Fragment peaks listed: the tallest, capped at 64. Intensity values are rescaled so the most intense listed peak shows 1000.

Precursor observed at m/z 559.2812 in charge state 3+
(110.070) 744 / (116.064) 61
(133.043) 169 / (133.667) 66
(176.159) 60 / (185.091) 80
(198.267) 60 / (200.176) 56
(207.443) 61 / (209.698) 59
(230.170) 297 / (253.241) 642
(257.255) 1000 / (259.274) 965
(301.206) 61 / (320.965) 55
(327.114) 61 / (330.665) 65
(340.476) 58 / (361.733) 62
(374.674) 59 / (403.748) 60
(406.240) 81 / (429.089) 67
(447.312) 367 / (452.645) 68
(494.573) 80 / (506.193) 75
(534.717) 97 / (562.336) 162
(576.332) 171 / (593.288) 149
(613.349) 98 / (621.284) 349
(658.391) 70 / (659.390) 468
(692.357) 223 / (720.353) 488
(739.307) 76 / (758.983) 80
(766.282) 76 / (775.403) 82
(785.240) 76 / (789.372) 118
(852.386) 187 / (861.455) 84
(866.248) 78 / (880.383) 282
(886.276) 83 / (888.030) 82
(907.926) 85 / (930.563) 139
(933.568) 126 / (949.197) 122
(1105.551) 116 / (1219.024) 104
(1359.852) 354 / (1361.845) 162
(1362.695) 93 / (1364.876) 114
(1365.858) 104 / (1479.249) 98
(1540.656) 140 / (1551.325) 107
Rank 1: [TMT6plex]-C[Carbamidomethyl]GSSVC[Carbamidomethyl]HPDAK[TMT6plex]
Confidence: high
Mods: a TMT 6/10/11-plex tag on the N-terminus, carbamidomethylation on C1, carbamidomethylation on C6 and a TMT 6/10/11-plex tag on K11 | Share of listed intensity explained: 35% | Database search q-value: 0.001 | From protein: Zonadhesin (MGAL_10B036615, A0A8B6D481) | Precursor neutral mass: 1674.822 Da | Residues whose order the peaks leave open: C1-S4, A10-K11
Ions assigned:
(110.070) 744 imm(H) / (116.064) 61 ?
(133.043) 169 imm(C(cam)) / (133.667) 66 ?
(176.159) 60 ? / (185.091) 80 ?
(198.267) 60 ? / (200.176) 56 ?
(207.443) 61 ? / (209.698) 59 ?
(230.170) 297 tag ion / (253.241) 642 ?
(257.255) 1000 ? / (259.274) 965 ?
(301.206) 61 ? / (320.965) 55 ?
(327.114) 61 ? / (330.665) 65 ?
(340.476) 58 ? / (361.733) 62 ?
(374.674) 59 ? / (403.748) 60 ?
(406.240) 81 ? / (429.089) 67 ?
(447.312) 367 y2 / (452.645) 68 ?
(494.573) 80 ? / (506.193) 75 ?
(534.717) 97 ? / (562.336) 162 y3
(576.332) 171 ? / (593.288) 149 a4
(613.349) 98 ? / (621.284) 349 b4
(658.391) 70 ? / (659.390) 468 y4
(692.357) 223 a5 / (720.353) 488 b5
(739.307) 76 ? / (758.983) 80 ?
(766.282) 76 ? / (775.403) 82 ?
(785.240) 76 ? / (789.372) 118 ?
(852.386) 187 a6 / (861.455) 84 ?
(866.248) 78 ? / (880.383) 282 b6
(886.276) 83 ? / (888.030) 82 ?
(907.926) 85 ? / (930.563) 139 ?
(933.568) 126 ? / (949.197) 122 ?
(1105.551) 116 ? / (1219.024) 104 ?
(1359.852) 354 ? / (1361.845) 162 ?
(1362.695) 93 ? / (1364.876) 114 ?
(1365.858) 104 ? / (1479.249) 98 ?
(1540.656) 140 ? / (1551.325) 107 ?

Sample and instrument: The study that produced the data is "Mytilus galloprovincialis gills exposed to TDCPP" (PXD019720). Organism(s): Mytilus galloprovincialis. Digestion protease: trypsin. Note that the instrument was LTQ Orbitrap Elite.